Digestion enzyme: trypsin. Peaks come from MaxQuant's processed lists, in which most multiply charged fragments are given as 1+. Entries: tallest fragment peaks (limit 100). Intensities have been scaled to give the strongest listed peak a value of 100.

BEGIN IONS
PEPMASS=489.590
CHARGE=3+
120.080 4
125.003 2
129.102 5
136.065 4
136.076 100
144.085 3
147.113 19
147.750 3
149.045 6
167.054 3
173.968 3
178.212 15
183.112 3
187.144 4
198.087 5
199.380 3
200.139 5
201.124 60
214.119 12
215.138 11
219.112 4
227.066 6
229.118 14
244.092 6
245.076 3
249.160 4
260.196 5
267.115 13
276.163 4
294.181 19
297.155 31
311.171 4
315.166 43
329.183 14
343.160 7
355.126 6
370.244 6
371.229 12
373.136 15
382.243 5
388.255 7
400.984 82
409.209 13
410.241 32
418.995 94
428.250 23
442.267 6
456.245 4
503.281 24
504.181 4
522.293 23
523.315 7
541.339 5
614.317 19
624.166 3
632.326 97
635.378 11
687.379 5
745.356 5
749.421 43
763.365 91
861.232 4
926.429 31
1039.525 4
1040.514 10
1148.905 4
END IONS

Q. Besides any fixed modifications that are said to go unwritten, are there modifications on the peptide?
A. Nope.

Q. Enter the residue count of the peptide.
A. Length: 12 residues.

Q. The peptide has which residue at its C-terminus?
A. K, that is, lysine.

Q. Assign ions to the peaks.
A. [(147.113, "y1 +K"), (260.196, "y2 +L"), (388.255, "y3 +Q"), (503.281, "y4 +D"), (632.326, "y5 +E"), (763.365, "y6 +M"), (926.429, "y7 +Y"), (214.119, "b2 +VN"), (315.166, "b3 +T"), (428.250, "b4 +I"), (541.339, "b5 +I"), (129.102, "y1-H2O"), (370.244, "y3-H2O"), (371.229, "y3-NH3"), (614.317, "y5-H2O"), (745.356, "y6-H2O"), (297.155, "b3-H2O"), (410.241, "b4-H2O"), (187.144, "TI-CO internal"), (215.138, "TI internal"), (227.066, "ED-H2O internal"), (244.092, "DQ internal"), (245.076, "ED internal"), (311.171, "NTI-H2O internal"), (329.183, "NTI internal"), (355.126, "EDQ-H2O internal"), (373.136, "EDQ internal"), (442.267, "NTII internal"), (136.076, "imm Y")]

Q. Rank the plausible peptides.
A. VNTIIYMEDQLK (0.99)

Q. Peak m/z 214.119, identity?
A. m/z 214.119 represents b2, namely the first 2 residues (VN), charge 1+.